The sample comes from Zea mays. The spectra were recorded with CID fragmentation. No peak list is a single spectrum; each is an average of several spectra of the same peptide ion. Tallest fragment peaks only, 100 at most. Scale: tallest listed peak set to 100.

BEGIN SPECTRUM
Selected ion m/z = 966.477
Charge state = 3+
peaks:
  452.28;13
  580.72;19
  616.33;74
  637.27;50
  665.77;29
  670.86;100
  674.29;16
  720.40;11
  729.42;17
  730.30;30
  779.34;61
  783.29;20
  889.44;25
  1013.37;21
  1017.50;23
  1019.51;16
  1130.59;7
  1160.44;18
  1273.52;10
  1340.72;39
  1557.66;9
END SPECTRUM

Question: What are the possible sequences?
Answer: (+42.01)-MDHEEVTEFLGQVPLLQC(+57.02)LPGSSIR (99%)

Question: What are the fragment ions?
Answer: y6 at 616.33, y7 at 729.42, y8 at 889.44, y9 at 1017.50, y10 at 1130.59, y12 at 1340.72, y12(2+) at 670.86, y13(2+) at 720.40, b6 at 783.29, b8 at 1013.37, b9 at 1160.44, b9(2+) at 580.72, b10 at 1273.52, b10(2+) at 637.27, b11(2+) at 665.77, b13 at 1557.66, b13(2+) at 779.34, PLLQ internal at 452.28

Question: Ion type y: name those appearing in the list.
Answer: y6, y7, y8, y9, y10, y12 and y13.